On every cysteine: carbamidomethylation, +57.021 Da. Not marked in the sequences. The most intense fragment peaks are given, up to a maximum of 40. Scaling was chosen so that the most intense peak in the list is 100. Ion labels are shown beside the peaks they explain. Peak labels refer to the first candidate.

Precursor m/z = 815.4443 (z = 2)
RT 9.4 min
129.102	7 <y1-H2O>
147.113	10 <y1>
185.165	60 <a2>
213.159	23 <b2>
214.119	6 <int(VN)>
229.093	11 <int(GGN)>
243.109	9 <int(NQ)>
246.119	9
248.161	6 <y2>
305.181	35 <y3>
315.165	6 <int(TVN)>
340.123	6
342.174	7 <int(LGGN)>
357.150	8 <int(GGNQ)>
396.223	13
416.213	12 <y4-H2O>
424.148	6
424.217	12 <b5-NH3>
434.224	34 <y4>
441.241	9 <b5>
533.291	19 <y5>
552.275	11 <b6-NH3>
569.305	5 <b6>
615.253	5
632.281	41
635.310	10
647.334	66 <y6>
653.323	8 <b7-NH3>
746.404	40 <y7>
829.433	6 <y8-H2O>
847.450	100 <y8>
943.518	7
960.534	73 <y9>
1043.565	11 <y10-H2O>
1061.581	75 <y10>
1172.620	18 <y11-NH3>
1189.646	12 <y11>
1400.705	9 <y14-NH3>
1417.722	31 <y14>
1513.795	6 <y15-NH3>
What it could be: {"VLGGNQTLTVNVEGTK": "firm"}
Modified residues: none; Formula: C69H120N20O25; Mass error: +0.4 ppm; Intensity explained: 88%; Backbone bonds with an ion: 12 of 15; Order not fixed by the main ion series: V1-L2, G3-N5

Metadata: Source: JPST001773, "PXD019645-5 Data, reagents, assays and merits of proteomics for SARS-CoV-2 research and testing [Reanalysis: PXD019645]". The protease used was trypsin. Spectra from Orbitrap Fusion Lumos.